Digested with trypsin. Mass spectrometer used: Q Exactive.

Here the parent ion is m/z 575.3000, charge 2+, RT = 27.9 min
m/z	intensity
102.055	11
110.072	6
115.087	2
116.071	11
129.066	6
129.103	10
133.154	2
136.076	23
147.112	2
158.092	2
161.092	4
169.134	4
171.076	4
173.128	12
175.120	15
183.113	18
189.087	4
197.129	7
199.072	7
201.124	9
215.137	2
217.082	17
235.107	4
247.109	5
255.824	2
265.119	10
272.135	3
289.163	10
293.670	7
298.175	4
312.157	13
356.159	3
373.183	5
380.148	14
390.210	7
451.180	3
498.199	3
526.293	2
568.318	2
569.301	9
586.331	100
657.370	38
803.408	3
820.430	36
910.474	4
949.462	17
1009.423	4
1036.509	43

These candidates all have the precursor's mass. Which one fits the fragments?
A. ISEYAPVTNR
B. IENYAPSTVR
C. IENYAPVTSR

A - ISEYAPVTNR. Matching b and y ions: 9 for A, 2 for B and 2 for C.

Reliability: very high, 99%
Matched peaks: 102.055 -> immonium E, 136.076 -> immonium Y, 158.092 -> y1-NH3, 169.134 -> int(PV-CO), 173.128 -> a2, 175.120 -> y1, 183.113 -> b2-H2O, 189.087 -> int(SE-CO), 197.129 -> int(PV), 199.072 -> int(SE-H2O), 201.124 -> b2, 217.082 -> int(SE), 235.107 -> int(YA), 272.135 -> y2-NH3, 289.163 -> y2, 293.670 -> y5(2+), 298.175 -> int(PVT), 312.157 -> b3-H2O, 373.183 -> y3-NH3, 380.148 -> int(SEY), 390.210 -> y3, 451.180 -> int(SEYA), 568.318 -> y5-H2O, 569.301 -> y5-NH3, 586.331 -> y5, 657.370 -> y6, 803.408 -> y7-NH3, 820.430 -> y7, 1036.509 -> y9